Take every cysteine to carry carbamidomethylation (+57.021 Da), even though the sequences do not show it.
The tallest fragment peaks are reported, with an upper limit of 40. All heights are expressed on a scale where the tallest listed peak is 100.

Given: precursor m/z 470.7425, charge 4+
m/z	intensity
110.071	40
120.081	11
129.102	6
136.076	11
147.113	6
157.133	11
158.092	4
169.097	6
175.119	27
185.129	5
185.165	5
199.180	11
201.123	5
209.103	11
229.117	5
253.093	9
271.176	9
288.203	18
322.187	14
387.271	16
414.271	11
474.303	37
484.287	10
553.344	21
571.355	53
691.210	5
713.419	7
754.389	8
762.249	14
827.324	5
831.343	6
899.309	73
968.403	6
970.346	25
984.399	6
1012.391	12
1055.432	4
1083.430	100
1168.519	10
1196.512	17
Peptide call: IAHADYCHDLLPSVIR
Estimated confidence: confident, 99%
Competing matches: nothing close
PTMs: only the fixed ones
Molecular formula: C83H130N24O24S
Calculated mass: 1878.9411 Da
Error: -0.1 ppm
Intensity explained: 67%
Bonds covered: 11 of 15
Precursor neutral mass: 1878.941 Da
Residues the ladder does not order: I1-A2, A4-C7
Assigned peaks:
m/z 110.07: Imm-H
m/z 136.08: Imm-Y
m/z 157.13: a2
m/z 158.09: y1-NH3
m/z 175.12: y1
m/z 185.13: b2
m/z 201.12: internal DL-CO
m/z 209.10: internal AH
m/z 229.12: internal DL
m/z 253.09: internal HD
m/z 271.18: y2-NH3
m/z 288.20: y2
m/z 322.19: b3
m/z 387.27: y3
m/z 474.30: y4
m/z 553.34: y5-H2O
m/z 571.36: y5
m/z 831.34: b7
m/z 968.40: b8
m/z 1055.43: a9
m/z 1083.43: b9
m/z 1168.52: a10
m/z 1196.51: b10

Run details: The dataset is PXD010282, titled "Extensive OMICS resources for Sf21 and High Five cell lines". The study covers Spodoptera frugiperda and Trichoplusia ni. The sample: strain: Sf21; material: cells; extract: tryptic peptides, high pH reversed-phase prefractionated; method: MaxQuant Andromeda peak list, HCD FTMS. Digestion protease: trypsin. Fragment m/z values are singly charged equivalents where a charge could be assigned, and as recorded otherwise.